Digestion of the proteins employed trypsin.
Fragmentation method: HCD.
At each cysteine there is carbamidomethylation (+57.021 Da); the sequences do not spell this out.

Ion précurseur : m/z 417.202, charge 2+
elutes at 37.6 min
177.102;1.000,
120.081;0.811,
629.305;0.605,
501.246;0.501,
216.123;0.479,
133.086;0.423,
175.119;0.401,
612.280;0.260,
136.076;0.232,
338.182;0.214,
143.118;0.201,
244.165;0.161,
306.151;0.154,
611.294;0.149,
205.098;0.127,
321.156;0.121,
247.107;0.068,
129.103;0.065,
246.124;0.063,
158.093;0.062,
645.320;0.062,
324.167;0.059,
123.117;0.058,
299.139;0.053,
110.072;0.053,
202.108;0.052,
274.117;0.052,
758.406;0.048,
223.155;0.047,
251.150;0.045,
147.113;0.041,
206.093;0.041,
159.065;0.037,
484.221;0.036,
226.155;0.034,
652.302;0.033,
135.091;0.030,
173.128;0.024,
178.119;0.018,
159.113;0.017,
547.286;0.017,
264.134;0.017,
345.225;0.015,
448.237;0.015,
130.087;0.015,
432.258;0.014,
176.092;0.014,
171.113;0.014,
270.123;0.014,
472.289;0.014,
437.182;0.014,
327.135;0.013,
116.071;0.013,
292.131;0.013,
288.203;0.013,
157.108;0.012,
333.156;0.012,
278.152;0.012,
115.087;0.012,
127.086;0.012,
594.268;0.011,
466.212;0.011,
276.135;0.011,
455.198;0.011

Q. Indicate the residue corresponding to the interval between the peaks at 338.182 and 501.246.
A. Delta = 163.064; match: tyrosine (Y) (residue mass 163.063).

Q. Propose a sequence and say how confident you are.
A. {"GFQYYR": "90%"}

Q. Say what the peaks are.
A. F immonium 120.081; Y immonium 136.076; y1-H2O 157.108; y1-NH3 158.093; y1 175.119; a2 177.102; b2 205.098; internal-QY-CO 264.134; internal-FQ 276.135; internal-QY 292.131; internal-YY-CO 299.139; y2-NH3 321.156; internal-YY 327.135; b3 333.156; y2 338.182; y3-NH3 484.221; y3 501.246; y4-H2O 611.294; y4-NH3 612.280; y4 629.305

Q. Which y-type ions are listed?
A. y1, y2, y3 and y4.